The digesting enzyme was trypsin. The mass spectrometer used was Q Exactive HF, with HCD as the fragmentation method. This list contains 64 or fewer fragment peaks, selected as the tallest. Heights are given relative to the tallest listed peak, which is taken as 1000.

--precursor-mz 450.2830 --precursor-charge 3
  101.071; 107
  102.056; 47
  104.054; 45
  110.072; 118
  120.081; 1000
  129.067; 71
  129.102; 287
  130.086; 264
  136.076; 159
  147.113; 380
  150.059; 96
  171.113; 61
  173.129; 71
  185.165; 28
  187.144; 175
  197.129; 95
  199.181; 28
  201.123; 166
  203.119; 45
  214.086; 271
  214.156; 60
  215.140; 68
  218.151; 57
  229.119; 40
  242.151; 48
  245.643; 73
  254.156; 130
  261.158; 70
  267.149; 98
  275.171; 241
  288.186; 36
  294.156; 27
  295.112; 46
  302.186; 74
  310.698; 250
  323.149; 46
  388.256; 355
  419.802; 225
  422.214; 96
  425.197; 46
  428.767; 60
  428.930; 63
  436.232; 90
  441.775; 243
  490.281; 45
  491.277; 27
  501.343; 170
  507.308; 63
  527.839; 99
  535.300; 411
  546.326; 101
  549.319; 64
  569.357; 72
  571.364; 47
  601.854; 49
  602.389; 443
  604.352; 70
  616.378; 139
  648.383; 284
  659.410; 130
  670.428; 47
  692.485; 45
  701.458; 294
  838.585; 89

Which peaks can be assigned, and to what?
101.07 -> Imm-Q, 110.07 -> Imm-H, 129.07 -> GA internal, 129.10 -> a2+, 130.09 -> y1-NH3+, 147.11 -> y1+, 171.11 -> LG internal, 187.14 -> TI-CO internal, 197.13 -> TI-H2O internal, 201.12 -> y2-NH3+, 214.16 -> QL-CO internal, 215.14 -> TI internal, 218.15 -> y2+, 242.15 -> QL internal, 275.17 -> y3+, 294.16 -> b3+, 323.15 -> GHQ internal, 388.26 -> y4+, 422.21 -> b4+, 436.23 -> GHQL internal, 501.34 -> y5+, 507.31 -> a5+, 535.30 -> b5+, 602.39 -> y6+, 616.38 -> y12-H2O++, 648.38 -> b6+, 701.46 -> y7+

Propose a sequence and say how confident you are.
1. VGHQLIVTILGAK	firm, 99%

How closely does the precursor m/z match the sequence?
The error is +2.5 ppm, given a calculated m/z of 450.2819.

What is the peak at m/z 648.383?
The annotation at m/z 648.383 is b6+, which stands for the first 6 residues (VGHQLI), charge 1+.

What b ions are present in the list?
b3, b4, b5 and b6.